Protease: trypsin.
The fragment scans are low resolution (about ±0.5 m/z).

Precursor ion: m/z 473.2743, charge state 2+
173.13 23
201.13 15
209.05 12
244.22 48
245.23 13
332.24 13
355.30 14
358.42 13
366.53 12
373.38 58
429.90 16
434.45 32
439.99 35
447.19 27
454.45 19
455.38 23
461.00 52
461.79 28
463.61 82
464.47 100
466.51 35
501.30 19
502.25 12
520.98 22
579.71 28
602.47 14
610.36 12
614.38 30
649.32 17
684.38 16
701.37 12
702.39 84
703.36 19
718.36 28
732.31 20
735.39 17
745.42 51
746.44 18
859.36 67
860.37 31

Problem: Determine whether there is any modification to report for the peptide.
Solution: No reportable modification.

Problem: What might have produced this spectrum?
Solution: SLMLKEPK, secure

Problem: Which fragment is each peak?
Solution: 173.13 a2; 201.13 b2; 244.22 y2; 332.24 b3; 355.30 y3-H2O; 373.38 y6++ or y3; 429.90 y7++; 464.47 precursor-H2O++; 501.30 y4; 614.38 y5; 684.38 b6-H2O; 702.39 b6; 703.36 b6 iso1; 745.42 y6; 746.44 y6 iso1

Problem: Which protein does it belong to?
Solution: Dynamin-like GTPase OPA1, mitochondrial (CGI_10012557, K1QAA1), residues 278 to 285; the same sequence is also encoded elsewhere (other genes: 2).

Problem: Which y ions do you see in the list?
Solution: y2, y4, y5, y6 and y7.